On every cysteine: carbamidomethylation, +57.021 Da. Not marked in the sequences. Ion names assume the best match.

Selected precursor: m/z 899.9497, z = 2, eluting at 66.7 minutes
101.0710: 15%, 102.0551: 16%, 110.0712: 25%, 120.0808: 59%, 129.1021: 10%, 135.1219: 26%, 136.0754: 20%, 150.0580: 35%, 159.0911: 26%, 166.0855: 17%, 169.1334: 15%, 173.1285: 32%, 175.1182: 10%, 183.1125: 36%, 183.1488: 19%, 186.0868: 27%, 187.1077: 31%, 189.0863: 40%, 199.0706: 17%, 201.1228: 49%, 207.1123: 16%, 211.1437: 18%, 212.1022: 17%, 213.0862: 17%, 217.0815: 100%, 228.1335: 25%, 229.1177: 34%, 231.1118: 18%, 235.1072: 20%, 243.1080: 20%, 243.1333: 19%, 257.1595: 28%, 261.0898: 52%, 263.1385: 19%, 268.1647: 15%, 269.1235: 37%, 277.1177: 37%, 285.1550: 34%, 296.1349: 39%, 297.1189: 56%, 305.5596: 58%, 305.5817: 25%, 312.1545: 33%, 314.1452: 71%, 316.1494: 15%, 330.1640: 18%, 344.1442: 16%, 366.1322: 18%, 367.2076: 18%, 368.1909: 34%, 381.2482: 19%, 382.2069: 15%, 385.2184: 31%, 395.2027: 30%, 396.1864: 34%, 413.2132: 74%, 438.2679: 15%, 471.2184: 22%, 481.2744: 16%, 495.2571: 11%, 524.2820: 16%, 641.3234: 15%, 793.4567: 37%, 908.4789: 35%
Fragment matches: 101.0710 a1, 102.0551 imm E, 150.0580 y1, 186.0868 b2, 228.1335 GAV internal, 243.1080 b3, 261.0898 y2-18, 268.1647 AVP internal, 285.1550 IGN internal, 296.1349 b4-18, 297.1189 b4-17, 312.1545 ISE-18 internal, 314.1452 b4, 316.1494 DIS internal, 330.1640 ISE internal, 366.1322 y3, 381.2482 AVPI internal, 385.2184 a5, 395.2027 b5-18, 396.1864 b5-17, 413.2132 b5, 438.2679 PIGIG internal, 793.4567 b9
Interpretation: QGGAVPIGIGIGNADISEM [leaning]
Neutral mass: 1797.885 Da

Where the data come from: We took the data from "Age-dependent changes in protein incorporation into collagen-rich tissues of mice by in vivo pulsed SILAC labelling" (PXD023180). The material is from Mus musculus. Sample details: treatment: pulsed SILAC heavy lysine diet. The digest was prepared with trypsin. The fragments were produced by HCD.